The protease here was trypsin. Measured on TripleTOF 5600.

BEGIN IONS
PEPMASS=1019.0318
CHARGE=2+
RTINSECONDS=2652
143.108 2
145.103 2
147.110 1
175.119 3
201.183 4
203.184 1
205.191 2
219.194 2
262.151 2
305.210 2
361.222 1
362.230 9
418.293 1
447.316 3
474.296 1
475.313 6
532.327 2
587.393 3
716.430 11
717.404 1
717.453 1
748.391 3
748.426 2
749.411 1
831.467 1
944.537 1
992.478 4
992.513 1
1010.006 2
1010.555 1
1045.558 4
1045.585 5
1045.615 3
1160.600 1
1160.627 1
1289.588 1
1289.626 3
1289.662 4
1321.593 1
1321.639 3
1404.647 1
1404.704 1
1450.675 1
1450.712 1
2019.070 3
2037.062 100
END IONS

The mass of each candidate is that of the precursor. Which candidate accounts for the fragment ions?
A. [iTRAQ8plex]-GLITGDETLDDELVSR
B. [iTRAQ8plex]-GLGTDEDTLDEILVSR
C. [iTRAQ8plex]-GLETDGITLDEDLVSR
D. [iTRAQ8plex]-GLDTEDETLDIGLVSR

B
Matches among the b and y ions: 6 for A, 18 for B, 7 for C and 6 for D.

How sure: almost certain, 99%
Marked peaks: {"175.119": "y1", "262.151": "y2", "361.222": "y3", "474.296": "y4", "587.393": "y5", "716.430": "y6", "831.467": "y7", "944.537": "y8", "1045.585": "y9", "1160.627": "y10", "1289.662": "y11", "1404.704": "y12", "362.230": "b1", "475.313": "b2", "748.426": "b5", "992.478": "b7", "1321.639": "b10", "1450.675": "b11", "447.316": "a2", "2037.062": "precursor", "305.210": "cleaved tag"}